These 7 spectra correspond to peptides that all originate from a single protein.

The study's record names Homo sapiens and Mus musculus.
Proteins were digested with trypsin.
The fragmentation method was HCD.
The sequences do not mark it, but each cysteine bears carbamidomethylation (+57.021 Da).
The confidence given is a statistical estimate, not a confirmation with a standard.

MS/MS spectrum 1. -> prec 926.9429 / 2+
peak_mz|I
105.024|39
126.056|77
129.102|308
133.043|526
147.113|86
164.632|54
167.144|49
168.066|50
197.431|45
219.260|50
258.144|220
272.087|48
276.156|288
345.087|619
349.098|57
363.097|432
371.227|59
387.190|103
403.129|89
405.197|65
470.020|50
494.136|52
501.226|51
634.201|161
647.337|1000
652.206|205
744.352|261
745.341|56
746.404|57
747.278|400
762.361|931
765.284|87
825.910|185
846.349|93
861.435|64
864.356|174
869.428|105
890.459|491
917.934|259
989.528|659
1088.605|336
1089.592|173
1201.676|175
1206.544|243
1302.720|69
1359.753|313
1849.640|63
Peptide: DSCMGTLVVKN[+0.9840]GGKEEK
How sure: 99%
Could also be: none found
Peak assignments: 647.337 [y6], 762.361 [y7], 989.528 [y9], 345.087 [b3-H2O], 133.043 [C(cam) immonium], 890.459 [y8], 363.097 [b3], 747.278 [b7-H2O], 1088.605 [y10], 1359.753 [y13], 129.102 [y1-H2O], 276.156 [y2], 744.352 [y7-H2O], 917.934 [parent-H2O(2+)], 1206.544 [b11], 258.144 [y2-H2O], 652.206 [b6], 825.910 [y15(2+)], 1201.676 [y11], 864.356 [b8], 634.201 [b6-H2O], 869.428 [y16(2+)], 387.190 [y3-H2O], 846.349 [b8-H2O], 765.284 [b7], 147.113 [y1], 1302.720 [y12], 405.197 [y3], 371.227 [internal GTLV], 349.098 [internal CMG], 745.341 [y7-NH3], 494.136 [b4]

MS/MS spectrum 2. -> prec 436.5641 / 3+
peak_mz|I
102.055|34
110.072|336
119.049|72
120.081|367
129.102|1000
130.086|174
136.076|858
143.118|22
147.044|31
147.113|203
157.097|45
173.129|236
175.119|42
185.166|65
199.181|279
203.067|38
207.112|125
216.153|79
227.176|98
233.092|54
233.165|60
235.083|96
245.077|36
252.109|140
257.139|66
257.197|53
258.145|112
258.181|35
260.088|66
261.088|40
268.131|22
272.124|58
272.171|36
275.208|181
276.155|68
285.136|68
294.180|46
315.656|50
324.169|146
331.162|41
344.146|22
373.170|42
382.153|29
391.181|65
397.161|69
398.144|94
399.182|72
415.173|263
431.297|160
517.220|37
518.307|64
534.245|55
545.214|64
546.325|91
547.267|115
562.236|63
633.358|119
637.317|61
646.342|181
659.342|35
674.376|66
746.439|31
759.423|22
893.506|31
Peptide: YNHFISDGVKK
How sure: 99%
Could also be: none found
Peak assignments: 129.102 [y1-H2O], 136.076 [Y immonium], 120.081 [F immonium], 110.072 [H immonium], 415.173 [b3], 147.113 [y1], 275.208 [y2], 130.086 [y1-NH3], 431.297 [y4], 252.109 [internal NH], 633.358 [y6], 398.144 [b3-NH3], 546.325 [y5], 216.153 [y4(2+)], 397.161 [b3-H2O], 285.136 [internal HF], 257.139 [internal HF-CO], 260.088 [internal SDG], 545.214 [b4-NH3], 562.236 [b4], 272.124 [internal DGV], 534.245 [a4], 257.197 [y2-H2O], 157.097 [internal GV], 373.170 [b6-NH3(2+)], 261.088 [b2-NH3], 203.067 [internal SD], 258.181 [y2-NH3], 893.506 [y8], 746.439 [y7]

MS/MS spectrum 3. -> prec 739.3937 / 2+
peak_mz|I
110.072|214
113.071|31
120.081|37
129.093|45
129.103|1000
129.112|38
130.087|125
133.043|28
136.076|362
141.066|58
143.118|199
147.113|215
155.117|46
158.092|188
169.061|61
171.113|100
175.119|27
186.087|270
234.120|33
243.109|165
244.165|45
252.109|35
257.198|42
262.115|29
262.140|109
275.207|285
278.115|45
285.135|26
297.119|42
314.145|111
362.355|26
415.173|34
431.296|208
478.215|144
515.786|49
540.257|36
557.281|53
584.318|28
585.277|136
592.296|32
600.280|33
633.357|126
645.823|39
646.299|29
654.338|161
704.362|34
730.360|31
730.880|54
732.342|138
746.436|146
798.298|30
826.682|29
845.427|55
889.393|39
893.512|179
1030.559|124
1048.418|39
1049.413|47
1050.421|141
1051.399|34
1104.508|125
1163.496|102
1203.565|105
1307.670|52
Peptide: AVYNHFISDGVKK
How sure: 99%
Could also be: none found
Peak assignments: 129.103 [y1-H2O], 136.076 [Y immonium], 275.207 [y2], 147.113 [y1], 110.072 [H immonium], 431.296 [y4], 143.118 [a2], 893.512 [y8], 654.338 [y11(2+)], 746.436 [y7], 732.342 [b6], 585.277 [b5], 633.357 [y6], 130.087 [y1-NH3], 1104.508 [b10], 1030.559 [y9], 1203.565 [b11], 171.113 [b2], 845.427 [b7], 730.880 [parent-NH3(2+)], 557.281 [a5], 1307.670 [y11], 515.786 [y9(2+)], 278.115 [internal YN], 257.198 [y2-H2O], 645.823 [y11-NH3(2+)], 120.081 [F immonium], 252.109 [internal NH], 415.173 [internal YNH], 285.135 [internal HF]

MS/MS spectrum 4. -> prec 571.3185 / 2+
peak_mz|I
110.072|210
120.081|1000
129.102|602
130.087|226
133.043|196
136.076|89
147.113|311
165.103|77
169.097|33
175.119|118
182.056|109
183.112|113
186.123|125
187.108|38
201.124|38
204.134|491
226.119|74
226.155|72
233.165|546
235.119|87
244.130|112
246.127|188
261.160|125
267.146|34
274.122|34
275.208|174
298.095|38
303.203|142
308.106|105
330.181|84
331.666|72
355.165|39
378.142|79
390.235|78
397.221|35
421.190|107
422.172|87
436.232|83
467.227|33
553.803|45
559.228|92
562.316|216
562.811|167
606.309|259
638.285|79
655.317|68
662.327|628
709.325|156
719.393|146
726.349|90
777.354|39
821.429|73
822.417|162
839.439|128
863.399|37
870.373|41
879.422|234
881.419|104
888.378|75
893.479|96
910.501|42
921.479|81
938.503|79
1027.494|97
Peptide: QPSRADALVGK
How sure: 99%
Could also be: none found
Peak assignments: 129.102 [y1-H2O], 204.134 [y2], 147.113 [y1], 130.087 [y1-NH3], 562.316 [parent-H2O(2+)], 562.811 [parent-NH3(2+)], 822.417 [b8-NH3], 709.325 [b7-NH3], 303.203 [y3], 839.439 [b8], 186.123 [y2-H2O], 726.349 [b7], 921.479 [b9-NH3], 638.285 [b6-NH3], 938.503 [b9], 226.119 [b2], 821.429 [b8-H2O], 655.317 [b6], 355.165 [b7-NH3(2+)], 187.108 [y2-NH3]

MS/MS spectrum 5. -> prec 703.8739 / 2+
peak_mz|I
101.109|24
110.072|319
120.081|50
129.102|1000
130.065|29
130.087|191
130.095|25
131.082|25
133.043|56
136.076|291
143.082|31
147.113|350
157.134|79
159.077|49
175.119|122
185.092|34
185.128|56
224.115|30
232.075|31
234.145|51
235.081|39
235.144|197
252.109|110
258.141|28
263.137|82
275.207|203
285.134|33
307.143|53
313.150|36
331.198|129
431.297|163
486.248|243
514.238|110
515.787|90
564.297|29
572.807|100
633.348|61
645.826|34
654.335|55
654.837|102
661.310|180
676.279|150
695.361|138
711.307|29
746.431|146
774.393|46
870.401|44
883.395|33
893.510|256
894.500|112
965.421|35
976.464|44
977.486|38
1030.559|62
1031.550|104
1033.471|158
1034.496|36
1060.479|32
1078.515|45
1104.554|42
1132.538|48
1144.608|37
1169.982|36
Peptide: VYNHFISDGVKK
How sure: 99%
Could also be: none found
Peak assignments: 129.102 [y1-H2O], 147.113 [y1], 110.072 [H immonium], 136.076 [Y immonium], 893.510 [y8], 486.248 [a4], 275.207 [y2], 235.144 [a2], 130.087 [y1-NH3], 661.310 [b5], 431.297 [y4], 1033.471 [b9], 746.431 [y7], 695.361 [parent-NH3(2+)], 514.238 [b4], 252.109 [internal NH], 572.807 [y10(2+)], 515.787 [y9(2+)], 263.137 [b2], 1030.559 [y9], 633.348 [y6], 654.335 [y11(2+)], 120.081 [F immonium], 1132.538 [b10], 774.393 [b6], 976.464 [b8], 1144.608 [y10], 645.826 [y11-NH3(2+)], 285.134 [internal HF], 224.115 [internal NH-CO], 564.297 [y10-NH3(2+)], 101.109 [K immonium]

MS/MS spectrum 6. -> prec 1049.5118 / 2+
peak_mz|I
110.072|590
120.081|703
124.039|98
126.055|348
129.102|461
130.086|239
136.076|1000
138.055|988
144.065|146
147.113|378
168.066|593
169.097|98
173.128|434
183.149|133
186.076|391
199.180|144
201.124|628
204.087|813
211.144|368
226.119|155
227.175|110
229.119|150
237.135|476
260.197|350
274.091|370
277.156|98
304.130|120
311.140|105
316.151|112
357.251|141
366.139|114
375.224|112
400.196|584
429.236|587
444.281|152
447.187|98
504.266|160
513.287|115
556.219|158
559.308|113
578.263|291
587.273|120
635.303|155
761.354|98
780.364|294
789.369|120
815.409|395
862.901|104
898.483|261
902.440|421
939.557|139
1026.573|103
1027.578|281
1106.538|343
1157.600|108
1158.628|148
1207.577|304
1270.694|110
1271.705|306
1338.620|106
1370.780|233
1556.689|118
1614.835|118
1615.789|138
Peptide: SILDISMMTGFSPDVEDLK
How sure: 99%
Could also be: none found
Peak assignments: 120.081 [F immonium], 201.124 [b2], 429.236 [b4], 129.102 [y1-H2O], 173.128 [a2], 902.440 [y8], 815.409 [y7], 147.113 [y1], 260.197 [y2], 1106.538 [y10], 1207.577 [y11], 130.086 [y1-NH3], 504.266 [y4], 1556.689 [y14], 316.151 [internal DIS], 375.224 [y3], 1338.620 [y12], 447.187 [internal DISM]

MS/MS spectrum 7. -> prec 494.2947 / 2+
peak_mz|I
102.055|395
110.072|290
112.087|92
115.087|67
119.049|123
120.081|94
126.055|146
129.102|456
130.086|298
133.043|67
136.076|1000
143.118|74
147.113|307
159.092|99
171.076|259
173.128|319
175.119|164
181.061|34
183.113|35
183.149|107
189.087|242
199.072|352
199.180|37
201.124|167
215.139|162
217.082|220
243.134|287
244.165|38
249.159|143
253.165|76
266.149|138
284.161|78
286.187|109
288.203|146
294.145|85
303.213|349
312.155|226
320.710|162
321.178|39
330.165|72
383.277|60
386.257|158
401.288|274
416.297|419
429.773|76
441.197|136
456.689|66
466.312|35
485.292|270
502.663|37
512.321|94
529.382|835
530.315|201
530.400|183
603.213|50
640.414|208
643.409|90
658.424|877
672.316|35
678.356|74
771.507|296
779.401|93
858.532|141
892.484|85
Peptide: ESLELIRK
How sure: 99%
Could also be: none found
Peak assignments: 658.424 [y5], 529.382 [y4], 129.102 [y1-H2O], 416.297 [y3], 102.055 [a1], 199.072 [b2-H2O], 303.213 [y2], 173.128 [internal SL-CO], 147.113 [y1], 130.086 [y1-NH3], 771.507 [y6], 243.134 [internal LE], 485.292 [parent-H2O(2+)], 189.087 [a2], 312.155 [b3-H2O], 217.082 [b2], 640.414 [y5-H2O], 201.124 [internal SL], 215.139 [internal LE-CO], 320.710 [y5-H2O(2+)], 386.257 [y6(2+)], 858.532 [y7], 441.197 [b4-H2O], 286.187 [y2-NH3], 512.321 [internal ELIR], 112.087 [R-NH3 immonium], 429.773 [y7(2+)], 330.165 [b3], 383.277 [internal LIR], 183.113 [internal SL-H2O]

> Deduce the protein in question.
Complement C3 (C3, Q2UVX4, Bos taurus).